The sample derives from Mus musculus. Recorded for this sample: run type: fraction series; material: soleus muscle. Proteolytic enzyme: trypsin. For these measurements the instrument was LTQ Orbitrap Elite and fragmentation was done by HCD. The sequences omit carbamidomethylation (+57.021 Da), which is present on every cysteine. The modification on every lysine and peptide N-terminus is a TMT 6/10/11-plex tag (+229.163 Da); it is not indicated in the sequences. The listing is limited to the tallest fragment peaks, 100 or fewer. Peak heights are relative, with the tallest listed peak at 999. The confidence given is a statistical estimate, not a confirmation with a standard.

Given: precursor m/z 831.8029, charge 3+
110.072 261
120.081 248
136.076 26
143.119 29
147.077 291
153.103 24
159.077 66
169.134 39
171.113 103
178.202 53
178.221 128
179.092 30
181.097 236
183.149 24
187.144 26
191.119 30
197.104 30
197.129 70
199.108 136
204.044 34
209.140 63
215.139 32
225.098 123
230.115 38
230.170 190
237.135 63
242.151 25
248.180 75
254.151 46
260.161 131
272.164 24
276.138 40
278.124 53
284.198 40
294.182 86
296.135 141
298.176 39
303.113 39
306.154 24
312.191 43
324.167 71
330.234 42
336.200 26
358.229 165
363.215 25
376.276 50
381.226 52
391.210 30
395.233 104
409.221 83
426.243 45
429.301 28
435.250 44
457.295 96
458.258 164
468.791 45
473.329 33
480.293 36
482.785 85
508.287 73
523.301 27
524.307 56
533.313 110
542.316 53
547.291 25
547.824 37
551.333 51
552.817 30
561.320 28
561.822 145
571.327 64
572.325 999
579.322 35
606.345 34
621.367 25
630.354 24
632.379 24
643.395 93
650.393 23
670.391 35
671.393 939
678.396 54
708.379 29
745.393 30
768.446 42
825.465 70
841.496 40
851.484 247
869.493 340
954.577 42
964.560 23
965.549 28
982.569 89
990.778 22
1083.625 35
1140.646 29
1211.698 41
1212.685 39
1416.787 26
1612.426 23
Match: QVDVPTLTGAFGILASHVPTLQ
Confidence in the match: 99%
Modified residues: only the fixed ones; Explained intensity: 73%; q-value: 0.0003; From protein: ATP synthase F(1) complex subunit delta, mitochondrial (Atp5f1d, Q9D3D9); Measured neutral mass: 2492.387 Da; Specificity: one end was not made by the enzyme
Peak labels:
- 147.077: y1 +Q
- 260.161: y2 +L
- 458.258: y4 +PT
- 391.210: y7 2+ +SHV
- 965.549: y9 +LA
- 358.229: b1 +Q
- 457.295: b2 +V
- 572.325: b3 +D
- 671.393: b4 +V
- 768.446: b5 +P
- 869.493: b6 +T
- 982.569: b7 +L
- 1083.625: b8 +T
- 1140.646: b9 +G
- 242.151: y2-H2O
- 851.484: b6-H2O
- 964.560: b7-H2O
- 330.234: a1
- 429.301: a2
- 643.395: a4
- 841.496: a6
- 954.577: a7
- 143.119: internal GI-CO
- 159.077: internal TG
- 169.134: internal VP-CO
- 171.113: internal GI
- 181.097: internal PT-H2O
- 187.144: internal TL-CO
- 197.104: internal SH-CO
- 197.129: internal VP
- 199.108: internal PT
- 209.140: internal HV-CO
- 215.139: internal TL
- 225.098: internal SH
- 230.115: internal TGA
- 237.135: internal HV
- 278.124: internal ASH-H2O
- 284.198: internal GIL
- 294.182: internal PTL-H2O
- 296.135: internal ASH
- 298.176: internal VPT
- 306.154: internal SHV-H2O
- 312.191: internal PTL
- 324.167: internal SHV
- 409.221: internal LASH
- 110.072: imm H
- 120.081: imm F
- 230.170: tag ion